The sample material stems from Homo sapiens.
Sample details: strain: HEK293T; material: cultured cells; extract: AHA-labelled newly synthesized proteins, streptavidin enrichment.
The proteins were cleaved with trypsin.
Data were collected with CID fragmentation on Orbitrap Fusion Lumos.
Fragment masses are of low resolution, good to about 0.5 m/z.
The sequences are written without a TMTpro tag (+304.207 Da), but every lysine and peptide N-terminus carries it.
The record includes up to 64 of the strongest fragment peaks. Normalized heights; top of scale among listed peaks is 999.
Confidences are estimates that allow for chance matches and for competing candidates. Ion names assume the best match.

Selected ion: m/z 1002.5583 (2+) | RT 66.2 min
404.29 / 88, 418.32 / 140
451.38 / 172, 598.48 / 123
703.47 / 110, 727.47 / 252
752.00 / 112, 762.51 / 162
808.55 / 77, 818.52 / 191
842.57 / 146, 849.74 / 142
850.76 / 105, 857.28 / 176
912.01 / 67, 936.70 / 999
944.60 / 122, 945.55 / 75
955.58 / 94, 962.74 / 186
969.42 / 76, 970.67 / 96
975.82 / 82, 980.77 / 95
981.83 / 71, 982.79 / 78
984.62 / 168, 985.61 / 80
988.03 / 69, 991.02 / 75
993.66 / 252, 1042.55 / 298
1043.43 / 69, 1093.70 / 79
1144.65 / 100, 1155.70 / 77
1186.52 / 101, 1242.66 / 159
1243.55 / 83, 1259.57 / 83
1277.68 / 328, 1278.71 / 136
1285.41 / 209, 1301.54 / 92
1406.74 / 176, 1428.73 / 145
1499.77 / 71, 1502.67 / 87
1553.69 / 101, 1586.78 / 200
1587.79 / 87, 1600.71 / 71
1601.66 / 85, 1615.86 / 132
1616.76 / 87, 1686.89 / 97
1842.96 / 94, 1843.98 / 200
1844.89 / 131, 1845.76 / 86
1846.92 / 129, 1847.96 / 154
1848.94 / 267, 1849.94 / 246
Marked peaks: 418.32 = b1, 451.38 = y1, 598.48 = y2, 727.47 = y3, 762.51 = b5, 842.57 = y4, 944.60 = b7-H2O, 955.58 = y5, 993.66 = p-H2O^2, 1042.55 = y6, 1043.43 = y6 isotope, 1144.65 = b9-H2O, 1155.70 = y7, 1242.66 = y8, 1243.55 = y8 isotope, 1277.68 = b10, 1278.71 = b10 isotope, 1406.74 = b11, 1428.73 = y10, 1499.77 = y11, 1553.69 = b12, 1586.78 = y12, 1587.79 = y12 isotope
Ranking:
* LSAGESISLDEFK - 99%
Calculated mass: 2003.1072 Da; Bond coverage: 11 of 12; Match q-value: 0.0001; Organism: Homo sapiens; Neutral mass: 2003.102 Da; Stretches of unproven order: G4-E5